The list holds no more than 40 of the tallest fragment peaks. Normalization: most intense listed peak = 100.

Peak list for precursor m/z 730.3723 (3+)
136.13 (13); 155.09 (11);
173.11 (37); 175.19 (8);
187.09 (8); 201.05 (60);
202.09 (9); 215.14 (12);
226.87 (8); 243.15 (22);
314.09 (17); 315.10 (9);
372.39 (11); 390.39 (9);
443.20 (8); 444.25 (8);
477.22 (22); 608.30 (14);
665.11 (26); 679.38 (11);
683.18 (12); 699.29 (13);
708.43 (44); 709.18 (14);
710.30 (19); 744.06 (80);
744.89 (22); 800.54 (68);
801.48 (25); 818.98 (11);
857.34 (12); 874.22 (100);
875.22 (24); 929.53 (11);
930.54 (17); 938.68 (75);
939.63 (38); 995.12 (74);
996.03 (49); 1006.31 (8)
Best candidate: AELEFLASIFDQDHERLR
Match confidence: very high
Modified residues: none; Theoretical neutral mass: 2188.0913 Da; Intensity explained: 66%; Protein's organism: Mus musculus; Measured neutral mass: 2188.095 Da; Order taken from the database: A1-E2, F10-D11, H14-L17
Ion assignments: a2 = 173.11, y1 = 175.19, b2 = 201.05, b3 = 314.09, b4 = 443.20, y7 2+ = 477.22, y9 2+ = 608.30, y10 2+ = 665.11, b12 2+ = 683.18, y11-H2O 2+ = 699.29, y11 2+ = 708.43, y5 = 710.30, y12 2+ = 744.06, y13 2+ = 800.54, y14 2+ = 874.22, y15-H2O 2+ = 929.53, y15 2+ = 938.68, y16 2+ = 995.12

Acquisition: The material is from Mus musculus. Conditions of this sample: strain: Swiss; material: brain synaptic membrane fraction; time: postnatal day 15; extract: immunoprecipitation, on-bead tryptic digest. Proteolysis: trypsin. Fragmentation was carried out by HCD, with Orbitrap Fusion Lumos as the instrument. Expect fragment mass errors of up to 0.5 m/z.